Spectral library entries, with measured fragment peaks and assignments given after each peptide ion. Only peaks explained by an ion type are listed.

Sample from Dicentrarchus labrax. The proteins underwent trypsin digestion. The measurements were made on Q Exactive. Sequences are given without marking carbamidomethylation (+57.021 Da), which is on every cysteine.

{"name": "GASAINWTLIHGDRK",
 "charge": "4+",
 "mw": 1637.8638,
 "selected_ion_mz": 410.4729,
 "ions": [[129.066, 40, "b2"], [129.102, 23, "y1-H2O"], [130.086, 5, "y1-NH3"], [131.082, 54, "int(AS-CO)"], [141.066, 7, "int(AS-H2O)"], [147.112, 13, "y1"], [157.134, 28, "int(AI-CO)"], [159.077, 21, "int(AS)"], [159.092, 92, "y4^3"], [185.128, 9, "int(AI)"], [187.144, 34, "int(TL-CO)"], [197.128, 5, "int(TL-H2O)"], [198.087, 33, "b3-H2O"], [200.139, 11, "int(IN-CO)"], [215.139, 30, "int(TL)"], [216.098, 17, "b3"], [228.134, 9, "int(IN)"], [251.150, 12, "int(IH)"], [254.150, 4, "int(SAI-H2O)"], [260.140, 4, "int(WT-CO)"], [269.124, 31, "b4-H2O"], [272.160, 5, "int(SAI)"], [273.135, 10, "int(NW-CO)"], [287.135, 13, "b4"], [288.134, 7, "int(WT)"], [297.658, 7, "y5-H2O^2"], [301.129, 11, "int(NW)"], [303.214, 24, "y2"], [306.664, 49, "y5^2"], [310.115, 4, "int(HGD)"], [363.206, 17, "y6^2"], [400.219, 4, "b5"], [419.750, 15, "y7^2"], [457.252, 4, "y4-H2O"], [458.235, 5, "y4-NH3"], [461.267, 5, "y8-H2O^2"], [466.217, 6, "int(HGDR)"], [470.272, 20, "y8^2"], [475.262, 63, "y4"], [602.813, 6, "b12-NH3^2"], [611.819, 4, "y10-NH3^2"], [612.321, 100, "y5"], [725.406, 40, "y6"], [838.488, 25, "y7"], [939.538, 17, "y8"]]}
Confidence in the match: 99%

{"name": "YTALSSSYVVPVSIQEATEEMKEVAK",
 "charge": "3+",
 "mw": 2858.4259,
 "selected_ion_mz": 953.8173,
 "ions": [[197.129, 11, "int(VP)"], [199.144, 5, "int(VV)"], [201.123, 6, "y2-NH3"], [218.150, 16, "y2"], [223.108, 7, "int(SY-CO)"], [235.144, 6, "int(YV-CO)"], [237.123, 23, "a2"], [242.150, 4, "int(IQ)"], [247.108, 82, "b2-H2O"], [251.103, 12, "int(SY)"], [263.140, 18, "int(YV)"], [265.118, 18, "b2"], [266.150, 14, "int(PVS-H2O)"], [272.160, 5, "int(ALS)"], [284.161, 18, "int(PVS)"], [286.176, 8, "int(TAL)"], [296.197, 5, "int(VVP)"], [317.219, 7, "y3"], [318.145, 100, "b3-H2O"], [320.124, 14, "int(SSY-H2O)"], [329.145, 5, "int(QEA)"], [332.161, 5, "int(SYV-H2O)"], [336.155, 32, "b3"], [338.135, 14, "int(SSY)"], [350.171, 17, "int(SYV)"], [373.208, 6, "int(TALS)"], [397.244, 4, "int(PVSI)"], [421.245, 15, "a4"], [425.167, 7, "int(SSSY)"], [431.229, 5, "b4-H2O"], [437.203, 18, "int(SSYV)"], [446.261, 7, "y4"], [449.240, 10, "b4"], [518.262, 7, "b5-H2O"], [525.303, 6, "int(PVSIQ)"], [536.272, 12, "b5"], [574.355, 7, "y5"], [595.308, 4, "a6"], [605.294, 8, "b6-H2O"], [623.305, 6, "b6"], [654.345, 9, "int(PVSIQE)"], [705.396, 7, "y6"], [796.897, 9, "y14^2"], [834.439, 9, "y7"], [855.387, 5, "b8-H2O"], [894.956, 39, "y16^2"], [944.489, 13, "y17^2"], [963.483, 10, "y8"], [1053.528, 4, "b10-H2O"], [1064.528, 16, "y9"], [1135.564, 17, "y10"], [1136.572, 18, "y10+i"], [1264.615, 15, "y11"], [1375.644, 13, "y12-NH3"], [1392.669, 16, "y12"], [1393.677, 17, "y12+i"], [1505.753, 8, "y13"], [1592.790, 22, "y14"], [1691.866, 6, "y15"], [1770.903, 8, "y16-H2O"], [1788.908, 91, "y16"], [1887.979, 11, "y17"], [1888.992, 14, "y17+i"]]}
Confidence in the match: 99%

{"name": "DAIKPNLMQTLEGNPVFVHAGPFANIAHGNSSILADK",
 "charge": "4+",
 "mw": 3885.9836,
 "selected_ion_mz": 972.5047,
 "ions": [[300.155, 40, "b3"], [325.187, 59, "int(PNL)"], [333.177, 39, "y3"], [368.192, 10, "int(GNPV)"], [384.203, 15, "int(FVH)"], [446.261, 41, "y4"], [453.281, 18, "int(IKPN)"], [456.228, 24, "int(PNLM)"], [506.268, 14, "b9^2"], [521.269, 49, "y10^2"], [547.786, 18, "b10-H2O^2"], [556.793, 11, "b10^2"], [580.322, 13, "int(PVFVH)"], [584.285, 19, "int(PNLMQ)"], [651.359, 17, "int(PVFVHA)"], [685.331, 14, "int(PNLMQT)"], [733.409, 16, "y7"], [752.427, 34, "b7"], [847.452, 13, "y8"], [856.440, 24, "y17^2"], [883.469, 43, "b8"], [891.962, 33, "y18^2"], [904.472, 82, "y9"], [960.490, 32, "y19^2"], [960.992, 53, "y19^2+i"], [1010.014, 14, "y20^2"], [1010.521, 29, "y20^2+i"], [1041.531, 80, "y10"], [1083.556, 35, "y21^2"], [1094.565, 28, "b10-H2O"], [1112.573, 100, "b10"], [1133.094, 13, "y22^2"], [1181.620, 30, "y23^2"], [1225.655, 14, "b11"], [1258.627, 15, "y25-NH3^2"], [1267.154, 18, "y25^2"], [1274.651, 12, "b24^2"], [1323.171, 13, "b25-NH3^2"], [1339.698, 18, "y13"], [1411.731, 28, "b13"], [1438.734, 13, "y28^2"], [1525.768, 56, "b14"], [1654.849, 19, "y16"], [1711.871, 30, "y17"], [1712.882, 38, "y17+i"], [1919.960, 18, "y19"]]}
Confidence in the match: 98%

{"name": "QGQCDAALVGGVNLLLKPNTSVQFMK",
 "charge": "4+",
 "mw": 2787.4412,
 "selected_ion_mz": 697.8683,
 "ions": [[199.180, 7, "int(LL-CO)"], [212.103, 5, "int(PN)"], [214.119, 14, "int(VN)"], [227.175, 7, "int(LL)"], [242.186, 8, "int(LK)"], [258.108, 5, "int(DAA)"], [271.140, 7, "int(GVN)"], [278.153, 11, "y2"], [297.119, 12, "b3-NH3"], [314.146, 6, "b3"], [327.202, 9, "int(VNL)"], [328.162, 10, "int(GGVN)"], [341.218, 17, "int(NLL)"], [347.102, 10, "int(CDA)"], [384.224, 7, "int(GVNL)"], [418.138, 7, "int(CDAA)"], [425.221, 19, "y3"], [441.246, 17, "int(KPNT)"], [454.303, 5, "int(NLLL)"], [536.255, 6, "y4-NH3"], [553.280, 10, "y4"], [571.194, 6, "b5-H2O"], [572.177, 13, "b5-NH3"], [589.203, 11, "b5"], [590.313, 10, "y10^2"], [642.230, 10, "b6-H2O"], [643.211, 13, "b6-NH3"], [652.346, 6, "y5"], [660.239, 15, "b6"], [703.397, 9, "y12^2"], [713.267, 20, "b7-H2O"], [714.251, 19, "b7-NH3"], [731.277, 59, "b7"], [816.368, 5, "a8"], [816.960, 11, "y14^2"], [826.349, 12, "b8-H2O"], [827.342, 12, "b8-NH3"], [840.424, 6, "y7"], [844.361, 35, "b8"], [895.002, 10, "y16^2"], [923.521, 21, "y17^2"], [924.018, 33, "y17^2+i"], [973.048, 10, "y18^2"], [1033.515, 9, "y9-H2O"], [1051.524, 100, "y9"], [1057.473, 5, "b11"], [1179.623, 24, "y10"], [1292.706, 18, "y11"], [1405.791, 14, "y12"]]}
Confidence in the match: 99%